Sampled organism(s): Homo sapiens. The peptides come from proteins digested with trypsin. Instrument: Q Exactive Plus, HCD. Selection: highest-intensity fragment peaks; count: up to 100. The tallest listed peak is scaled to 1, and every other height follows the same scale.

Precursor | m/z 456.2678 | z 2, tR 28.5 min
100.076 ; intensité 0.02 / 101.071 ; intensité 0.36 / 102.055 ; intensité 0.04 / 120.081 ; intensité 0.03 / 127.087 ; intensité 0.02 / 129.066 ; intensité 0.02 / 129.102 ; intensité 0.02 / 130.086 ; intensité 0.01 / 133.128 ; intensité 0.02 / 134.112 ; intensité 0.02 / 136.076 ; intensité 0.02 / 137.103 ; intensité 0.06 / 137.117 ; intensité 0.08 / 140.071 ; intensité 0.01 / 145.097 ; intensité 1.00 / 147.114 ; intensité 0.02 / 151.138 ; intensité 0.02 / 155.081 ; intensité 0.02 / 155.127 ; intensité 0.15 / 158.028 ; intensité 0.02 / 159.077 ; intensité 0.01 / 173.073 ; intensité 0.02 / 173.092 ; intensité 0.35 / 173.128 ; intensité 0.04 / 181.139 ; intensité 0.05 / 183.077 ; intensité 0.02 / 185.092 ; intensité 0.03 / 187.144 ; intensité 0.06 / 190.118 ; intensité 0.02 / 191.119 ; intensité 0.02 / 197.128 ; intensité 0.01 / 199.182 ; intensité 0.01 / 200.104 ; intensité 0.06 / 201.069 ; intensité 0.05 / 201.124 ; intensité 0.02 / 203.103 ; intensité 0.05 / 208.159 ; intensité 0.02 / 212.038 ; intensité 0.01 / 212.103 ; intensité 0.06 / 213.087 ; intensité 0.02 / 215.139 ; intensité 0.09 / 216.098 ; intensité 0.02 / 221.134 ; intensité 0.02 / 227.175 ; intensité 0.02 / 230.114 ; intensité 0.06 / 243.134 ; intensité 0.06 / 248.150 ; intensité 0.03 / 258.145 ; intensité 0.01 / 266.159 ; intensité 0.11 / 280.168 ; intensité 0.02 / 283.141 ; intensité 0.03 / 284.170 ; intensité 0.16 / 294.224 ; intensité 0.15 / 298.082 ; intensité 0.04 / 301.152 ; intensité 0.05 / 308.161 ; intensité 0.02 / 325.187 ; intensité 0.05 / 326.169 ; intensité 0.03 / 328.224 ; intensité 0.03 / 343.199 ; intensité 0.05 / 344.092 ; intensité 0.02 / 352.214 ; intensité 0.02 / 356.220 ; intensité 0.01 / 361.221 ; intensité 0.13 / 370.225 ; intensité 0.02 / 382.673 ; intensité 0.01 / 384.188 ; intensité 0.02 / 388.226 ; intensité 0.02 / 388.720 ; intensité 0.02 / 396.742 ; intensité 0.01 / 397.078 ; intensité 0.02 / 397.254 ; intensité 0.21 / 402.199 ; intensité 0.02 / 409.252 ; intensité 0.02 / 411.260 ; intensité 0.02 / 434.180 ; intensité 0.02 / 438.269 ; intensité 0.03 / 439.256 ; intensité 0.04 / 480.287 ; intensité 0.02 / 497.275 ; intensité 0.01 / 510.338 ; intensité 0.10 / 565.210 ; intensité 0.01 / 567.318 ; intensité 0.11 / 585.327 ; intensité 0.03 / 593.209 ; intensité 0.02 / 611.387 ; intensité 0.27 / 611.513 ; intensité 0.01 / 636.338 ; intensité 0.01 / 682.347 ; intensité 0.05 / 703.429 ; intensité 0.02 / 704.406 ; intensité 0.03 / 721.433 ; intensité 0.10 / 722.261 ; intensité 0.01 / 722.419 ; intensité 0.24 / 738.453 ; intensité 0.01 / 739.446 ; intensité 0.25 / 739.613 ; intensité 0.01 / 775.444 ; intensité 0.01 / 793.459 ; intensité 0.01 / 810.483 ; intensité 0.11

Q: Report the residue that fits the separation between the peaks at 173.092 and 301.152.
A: Peak-to-peak difference 128.060; matches glutamine (Q), residue mass 128.059.

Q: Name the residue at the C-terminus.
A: Lysine (K)

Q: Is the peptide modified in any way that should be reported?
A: Yes. Mods: a heavy SILAC label on K8.

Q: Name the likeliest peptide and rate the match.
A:
- TAQTILEK(+8) - secure

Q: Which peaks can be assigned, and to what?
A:
- 155.127: y1
- 284.170: y2
- 397.254: y3
- 510.338: y4
- 611.387: y5
- 739.446: y6
- 370.225: y6²⁺
- 810.483: y7
- 173.092: b2
- 301.152: b3
- 402.199: b4
- 137.117: y1-H2O
- 266.159: y2-H2O
- 721.433: y6-H2O
- 722.419: y6-NH3
- 361.221: y6-H2O²⁺
- 793.459: y7-NH3
- 396.742: y7-H2O²⁺
- 155.081: b2-H2O
- 283.141: b3-H2O
- 384.188: b4-H2O
- 497.275: b5-H2O
- 145.097: a2
- 187.144: int. TI-CO
- 197.128: int. TI-H2O
- 199.182: int. IL-CO
- 200.104: int. AQ
- 212.103: int. QT-H2O
- 215.139: int. TI
- 227.175: int. IL
- 230.114: int. QT
- 243.134: int. LE
- 325.187: int. QTI-H2O
- 328.224: int. TIL
- 343.199: int. QTI
- 356.220: int. ILE
- 101.071: immonium Q
- 102.055: immonium E

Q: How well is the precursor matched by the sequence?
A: The theoretical m/z is 456.2680, which gives an error of -0.5 ppm.

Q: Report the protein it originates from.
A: Ribonuclease H2 subunit A (RNASEH2A, O75792), residues 240 to 247.

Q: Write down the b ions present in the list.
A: b2, b3 and b4.